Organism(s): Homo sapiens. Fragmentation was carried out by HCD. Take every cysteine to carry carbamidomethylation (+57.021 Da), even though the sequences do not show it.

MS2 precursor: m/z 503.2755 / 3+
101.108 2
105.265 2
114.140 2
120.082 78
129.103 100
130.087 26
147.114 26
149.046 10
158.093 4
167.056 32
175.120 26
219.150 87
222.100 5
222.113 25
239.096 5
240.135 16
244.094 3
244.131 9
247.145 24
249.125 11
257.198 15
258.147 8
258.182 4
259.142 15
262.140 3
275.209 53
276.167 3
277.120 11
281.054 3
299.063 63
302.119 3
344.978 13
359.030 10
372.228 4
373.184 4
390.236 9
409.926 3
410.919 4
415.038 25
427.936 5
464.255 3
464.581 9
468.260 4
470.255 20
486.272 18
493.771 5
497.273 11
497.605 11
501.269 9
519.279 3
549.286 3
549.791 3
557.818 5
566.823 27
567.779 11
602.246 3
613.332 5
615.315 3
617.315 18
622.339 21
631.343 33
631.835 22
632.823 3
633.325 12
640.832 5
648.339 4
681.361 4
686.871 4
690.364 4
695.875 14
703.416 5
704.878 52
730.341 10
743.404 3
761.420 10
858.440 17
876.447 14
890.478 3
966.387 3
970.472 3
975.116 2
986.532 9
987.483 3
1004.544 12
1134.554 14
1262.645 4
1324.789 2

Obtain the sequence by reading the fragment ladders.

Taking the precursor at m/z 503.2755 with its charge of 3+, we get a neutral mass of 1506.805 Da.

y ladder, read from the C-terminal end, beginning with water plus a proton (19.018):
y1 147.114: +128.096 = K
y2 275.209: +128.095 = K
y3 390.236: +115.027 = D
y4 519.279: +129.043 = E
y5 633.325: +114.046 = N
y6 761.420: +128.095 = K
y7 876.447: +115.027 = D
y8 1004.544: +128.097 = K
From the last y ion up to MH+: 503.27 = residues left unassigned

What the steps support is <503.27>KDKNEDKK; they leave the rest open.

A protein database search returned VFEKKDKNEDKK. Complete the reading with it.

VFEK weighs 503.274, for the gap of 503.27.
Calculated mass 1506.804 Da; observed 1506.805 Da.

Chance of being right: 99%
Peak labels: 147.114 -> y(1); 275.209 -> y(2); 390.236 -> y(3); 519.279 -> y(4); 633.325 -> y(5); 761.420 -> y(6); 876.447 -> y(7); 1004.544 -> y(8); 566.823 -> y(9)++; 631.343 -> y(10)++; 704.878 -> y(11)++; 470.255 -> y(11)+++; 247.145 -> b(2); 617.315 -> b(10)++; 681.361 -> b(11)++; 129.103 -> y(1)-H2O; 130.087 -> y(1)-NH3; 257.198 -> y(2)-H2O; 258.182 -> y(2)-NH3; 372.228 -> y(3)-H2O; 501.269 -> y(4)-H2O; 615.315 -> y(5)-H2O; 743.404 -> y(6)-H2O; 858.440 -> y(7)-H2O; 986.532 -> y(8)-H2O; 493.771 -> y(8)-H2O++; 557.818 -> y(9)-H2O++; 622.339 -> y(10)-H2O++; 695.875 -> y(11)-H2O++; 486.272 -> b(4)-H2O; 244.131 -> b(4)-NH3++; 219.150 -> a(2); 497.273 -> precursor-H2O+++; 497.605 -> precursor-NH3+++; 240.135 -> int. EK-H2O; 244.094 -> int. NE; 249.125 -> int. FE-CO; 258.147 -> int. EK; 277.120 -> int. FE; 101.108 -> imm K; 120.082 -> imm F